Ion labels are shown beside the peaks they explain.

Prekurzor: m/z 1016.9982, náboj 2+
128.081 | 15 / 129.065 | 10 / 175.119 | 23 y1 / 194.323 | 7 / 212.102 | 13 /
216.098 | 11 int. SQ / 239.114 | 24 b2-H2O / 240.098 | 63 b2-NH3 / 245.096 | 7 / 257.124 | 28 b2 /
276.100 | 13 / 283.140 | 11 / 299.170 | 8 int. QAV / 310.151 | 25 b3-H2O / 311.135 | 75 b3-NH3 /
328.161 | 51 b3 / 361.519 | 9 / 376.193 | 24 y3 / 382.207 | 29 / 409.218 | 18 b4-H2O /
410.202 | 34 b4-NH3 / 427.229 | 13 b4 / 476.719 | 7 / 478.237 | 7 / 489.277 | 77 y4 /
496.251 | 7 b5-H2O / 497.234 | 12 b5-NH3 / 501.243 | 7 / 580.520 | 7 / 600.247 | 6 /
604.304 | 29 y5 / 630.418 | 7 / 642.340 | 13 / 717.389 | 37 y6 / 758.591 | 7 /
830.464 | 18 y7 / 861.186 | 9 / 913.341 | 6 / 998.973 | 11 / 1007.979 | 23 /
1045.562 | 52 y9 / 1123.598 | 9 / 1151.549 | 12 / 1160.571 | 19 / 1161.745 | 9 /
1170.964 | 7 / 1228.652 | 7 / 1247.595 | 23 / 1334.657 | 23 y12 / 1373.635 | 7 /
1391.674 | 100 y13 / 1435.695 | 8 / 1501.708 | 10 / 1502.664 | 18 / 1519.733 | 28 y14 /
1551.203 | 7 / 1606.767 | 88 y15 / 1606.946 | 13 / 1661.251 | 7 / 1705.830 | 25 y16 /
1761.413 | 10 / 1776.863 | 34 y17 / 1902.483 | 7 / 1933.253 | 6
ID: QQAVSQGSSDSQILDLSNR (prob. 99%)
Modified residues: none | Calculated monoisotopic mass: 2031.9821 Da | Precursor error: -0.1 ppm | Matched intensity: 70% | Protein: Poly [ADP-ribose] polymerase 1 (PARP1, P09874) | Protein positions: 717-735 | Precursor neutral mass: 2031.982 Da | Order not fixed by the main ion series: S8-D10, S11-Q12, S17-N18

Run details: The sample is from Homo sapiens. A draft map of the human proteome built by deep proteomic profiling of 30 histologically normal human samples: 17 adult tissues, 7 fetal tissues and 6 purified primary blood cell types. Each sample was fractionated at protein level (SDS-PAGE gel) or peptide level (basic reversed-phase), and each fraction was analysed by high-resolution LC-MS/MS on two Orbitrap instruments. Conditions of this sample: clinical group: histologically normal; time: adult; material: B cells; extract: basic reversed-phase peptide fractionation; method: basic reversed-phase fractionation, LTQ Orbitrap Elite; fraction: 02. Fragmentation | HCD.